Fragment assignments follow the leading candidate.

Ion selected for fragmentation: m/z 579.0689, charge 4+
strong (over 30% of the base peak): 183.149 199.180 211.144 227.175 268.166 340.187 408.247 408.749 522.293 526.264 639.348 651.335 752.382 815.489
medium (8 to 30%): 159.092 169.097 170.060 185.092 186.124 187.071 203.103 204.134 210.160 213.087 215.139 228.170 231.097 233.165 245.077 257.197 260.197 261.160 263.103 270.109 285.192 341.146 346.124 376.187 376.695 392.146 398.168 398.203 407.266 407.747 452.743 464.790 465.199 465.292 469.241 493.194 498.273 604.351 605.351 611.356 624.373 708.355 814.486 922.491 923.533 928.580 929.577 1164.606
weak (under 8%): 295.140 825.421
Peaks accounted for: y6 752.382 | internal PLEW 526.264 | internal PLE 340.187 | y5 651.335 | y4 522.293 | internal PLEWI 639.348 | b2-17 268.166 | internal TED 346.124 | internal TEDF 493.194 | imm. W 159.092 | y3 407.266 | y2 260.197 | internal DFI 376.187 | internal PDG 270.109 | y3(2+) 204.134 | internal PDGA 341.146 | y6(2+) 376.695 | internal PDGAG 398.168 | internal KPDG 398.203 | a2 257.197 | internal EDF 392.146 | b7 923.533 | b5 624.373 | y8 922.491 | b2 285.192 | y8-18(2+) 452.743
Putative IDs: {"K[Carbamidomethyl]VPLEWIKPDGAGLTEDFIK": "50%", "[Carbamidomethyl]-KVPLEWIKPDGAGLTEDFIK": "35%", "anything else": "15%"}
Protein: Pyrophosphate--fructose 6-phosphate 1-phosphotransferase (pfp, A3DCA6) | Residues: 365-384 | Measured neutral mass: 2312.246 Da

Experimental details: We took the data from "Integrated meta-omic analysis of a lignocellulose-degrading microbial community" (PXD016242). The sample: organism: SEM1b microbial consortium (Ruminiclostridium thermocellum, Coprothermobacter proteolyticus, Methanothermobacter thermautotrophicus and others); material: cells from culture; medium: spruce cellulose medium; time: 38 h. Proteolysis was carried out with trypsin. Instrument and fragmentation method: Q Exactive, HCD.